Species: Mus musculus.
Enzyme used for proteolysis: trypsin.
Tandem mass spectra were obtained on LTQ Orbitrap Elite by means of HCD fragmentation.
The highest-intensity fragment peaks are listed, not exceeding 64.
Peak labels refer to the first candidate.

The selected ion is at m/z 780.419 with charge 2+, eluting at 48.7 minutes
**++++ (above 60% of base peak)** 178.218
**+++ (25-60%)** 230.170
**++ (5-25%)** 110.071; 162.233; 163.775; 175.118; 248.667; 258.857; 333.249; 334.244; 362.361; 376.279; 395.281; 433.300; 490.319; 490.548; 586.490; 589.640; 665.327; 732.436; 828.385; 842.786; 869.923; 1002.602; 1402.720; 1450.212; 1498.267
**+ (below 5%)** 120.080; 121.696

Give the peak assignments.
m/z 120.080: Imm-F
m/z 230.170: cleaved tag
m/z 376.279: y(1)
m/z 433.300: y(2)
m/z 490.319: y(3)
m/z 665.327: b(4)
m/z 732.436: y(5)
m/z 828.385: b(5)

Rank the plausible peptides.
1) [TMT6plex]-FC[Carbamidomethyl]AGYLEGGK[TMT6plex] (confidence 99%)

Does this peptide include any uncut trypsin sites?
No site was missed.

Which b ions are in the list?
b4 and b5.

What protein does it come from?
Serine protease 1 (PRSS1, P00760, Bos taurus), residues 184 to 193.

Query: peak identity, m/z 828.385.
mz=828.385; ion=b(5); description=the first 5 residues (FCAGY), charge 1+